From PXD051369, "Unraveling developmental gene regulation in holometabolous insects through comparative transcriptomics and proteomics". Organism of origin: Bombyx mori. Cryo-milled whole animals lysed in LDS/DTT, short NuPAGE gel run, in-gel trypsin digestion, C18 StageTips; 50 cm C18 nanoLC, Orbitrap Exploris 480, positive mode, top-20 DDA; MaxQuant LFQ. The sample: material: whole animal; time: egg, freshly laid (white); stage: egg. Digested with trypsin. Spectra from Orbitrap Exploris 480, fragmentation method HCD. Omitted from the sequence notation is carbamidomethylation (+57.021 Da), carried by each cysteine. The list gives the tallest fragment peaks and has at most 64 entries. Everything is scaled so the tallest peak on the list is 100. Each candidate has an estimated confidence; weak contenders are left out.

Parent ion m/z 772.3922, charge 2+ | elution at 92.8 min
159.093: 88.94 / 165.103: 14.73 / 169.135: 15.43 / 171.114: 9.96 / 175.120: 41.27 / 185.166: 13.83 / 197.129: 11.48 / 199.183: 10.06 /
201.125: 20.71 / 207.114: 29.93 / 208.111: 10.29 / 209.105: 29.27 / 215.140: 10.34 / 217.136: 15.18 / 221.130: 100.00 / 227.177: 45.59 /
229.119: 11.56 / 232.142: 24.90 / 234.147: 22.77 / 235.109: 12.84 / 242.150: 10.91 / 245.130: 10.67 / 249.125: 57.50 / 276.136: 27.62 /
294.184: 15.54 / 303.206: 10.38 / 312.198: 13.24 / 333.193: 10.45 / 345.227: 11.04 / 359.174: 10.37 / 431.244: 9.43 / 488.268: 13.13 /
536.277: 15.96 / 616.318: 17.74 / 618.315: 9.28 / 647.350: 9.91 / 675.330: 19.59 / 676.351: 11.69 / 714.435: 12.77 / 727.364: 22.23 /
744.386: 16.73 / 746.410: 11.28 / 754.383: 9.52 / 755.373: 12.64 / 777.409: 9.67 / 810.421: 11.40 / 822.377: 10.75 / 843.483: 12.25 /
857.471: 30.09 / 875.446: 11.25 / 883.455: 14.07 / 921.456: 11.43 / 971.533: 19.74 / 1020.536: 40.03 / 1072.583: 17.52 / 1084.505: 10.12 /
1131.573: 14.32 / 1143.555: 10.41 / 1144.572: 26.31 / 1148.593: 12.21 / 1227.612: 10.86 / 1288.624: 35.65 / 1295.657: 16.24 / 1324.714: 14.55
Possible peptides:
#1 TFFQYLQQGHFK	99%
Formula: C75H102N18O18
Calculated mass: 1542.7619 Da
Precursor error: +5.1 ppm
Backbone bonds with an ion: 8 of 11
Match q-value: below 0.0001
Measured neutral mass: 1542.770 Da
Stretches of unproven order: T1-F2, F11-K12
Interpreted peaks: 221.130 is a2 | 249.125 is b2 | 294.184 is y2 | 431.244 is y3 | 488.268 is y4 | 727.364 is y6-NH3 | 744.386 is y6 | 857.471 is y7 | 1020.536 is y8 | 1131.573 is y9-NH3 | 1148.593 is y9 | 1295.657 is y10